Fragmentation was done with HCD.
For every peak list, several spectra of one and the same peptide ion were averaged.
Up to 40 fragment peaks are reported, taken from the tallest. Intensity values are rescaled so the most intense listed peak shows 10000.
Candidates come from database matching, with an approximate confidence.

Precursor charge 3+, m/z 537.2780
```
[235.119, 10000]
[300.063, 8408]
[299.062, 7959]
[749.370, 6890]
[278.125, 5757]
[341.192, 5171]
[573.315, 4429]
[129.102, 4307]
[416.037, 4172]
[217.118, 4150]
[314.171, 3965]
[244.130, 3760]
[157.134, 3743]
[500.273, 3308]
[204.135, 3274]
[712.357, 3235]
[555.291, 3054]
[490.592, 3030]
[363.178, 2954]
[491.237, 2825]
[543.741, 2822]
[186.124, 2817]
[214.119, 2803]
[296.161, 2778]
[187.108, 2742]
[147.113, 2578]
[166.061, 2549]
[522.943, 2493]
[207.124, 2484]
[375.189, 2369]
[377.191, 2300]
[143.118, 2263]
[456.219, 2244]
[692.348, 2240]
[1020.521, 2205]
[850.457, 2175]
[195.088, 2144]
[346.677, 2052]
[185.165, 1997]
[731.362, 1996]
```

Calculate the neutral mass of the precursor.
Neutral mass = 3 × (m/z − 1.00728) = 1608.812 Da.

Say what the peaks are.
147.113: y1 +K; 204.135: y2 +G; 341.192: y3 +H; 456.219: y4 +D; 555.291: y5 +V; 692.348: y6 +H; 346.677: y6(2+); 749.370: y7 +G; 375.189: y7(2+); 1020.521: y10 +GTI; 490.592: y14(3+); 278.125: b2 +(carb)-PH; 377.191: b3 +V; 491.237: b4 +N; 129.102: y1-H2O; 186.124: y2-H2O; 187.108: y2-NH3

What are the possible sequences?
(carb)-PHVNVGTIGHVDHGK 0.99